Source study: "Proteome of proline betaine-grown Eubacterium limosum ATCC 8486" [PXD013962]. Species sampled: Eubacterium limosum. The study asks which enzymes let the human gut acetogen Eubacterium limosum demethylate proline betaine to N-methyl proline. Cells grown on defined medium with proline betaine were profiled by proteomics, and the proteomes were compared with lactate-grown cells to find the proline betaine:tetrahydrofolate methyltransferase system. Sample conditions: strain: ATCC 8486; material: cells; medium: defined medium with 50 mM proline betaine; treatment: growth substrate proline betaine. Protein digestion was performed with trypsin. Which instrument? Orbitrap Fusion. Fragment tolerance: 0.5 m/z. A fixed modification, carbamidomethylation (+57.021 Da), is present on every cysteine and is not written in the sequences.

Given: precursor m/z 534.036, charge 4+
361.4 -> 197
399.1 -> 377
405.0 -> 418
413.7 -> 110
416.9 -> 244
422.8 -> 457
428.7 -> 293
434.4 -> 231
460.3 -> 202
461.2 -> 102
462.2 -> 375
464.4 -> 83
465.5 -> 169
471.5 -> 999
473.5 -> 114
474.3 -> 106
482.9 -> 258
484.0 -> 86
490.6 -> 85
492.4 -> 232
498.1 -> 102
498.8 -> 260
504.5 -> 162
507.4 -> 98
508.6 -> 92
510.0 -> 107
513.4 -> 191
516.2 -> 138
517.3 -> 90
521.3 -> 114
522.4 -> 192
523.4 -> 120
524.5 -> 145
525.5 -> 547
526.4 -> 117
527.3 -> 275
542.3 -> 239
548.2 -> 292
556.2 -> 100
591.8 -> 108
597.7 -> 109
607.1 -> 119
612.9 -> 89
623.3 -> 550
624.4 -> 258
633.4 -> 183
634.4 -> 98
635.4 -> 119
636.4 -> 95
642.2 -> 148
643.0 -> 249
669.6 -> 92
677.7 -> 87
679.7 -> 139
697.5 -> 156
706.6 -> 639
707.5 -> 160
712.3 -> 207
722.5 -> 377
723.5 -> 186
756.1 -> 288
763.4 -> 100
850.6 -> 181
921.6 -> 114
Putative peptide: PGSIHPHTHFTAQVYVLTK
How sure: 99%
Modified residues: none
Elemental formula: C99H149N27O26
Monoisotopic mass: 2132.1167 Da
Backbone bonds with an ion: 8 of 18
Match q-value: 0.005
Order not fixed by the main ion series: P1-H5, P6-H9, F10-T11, L17-K19
Ions assigned:
m/z 361.4: y3
m/z 405.0: b11+++
m/z 460.3: y4
m/z 471.5: b13+++
m/z 482.9: b9++
m/z 492.4: b5
m/z 607.1: b11++
m/z 623.3: y5
m/z 624.4: y5 13C
m/z 706.6: b13++
m/z 722.5: y6
m/z 723.5: y6 13C
m/z 756.1: b14++
m/z 850.6: y7
m/z 921.6: y8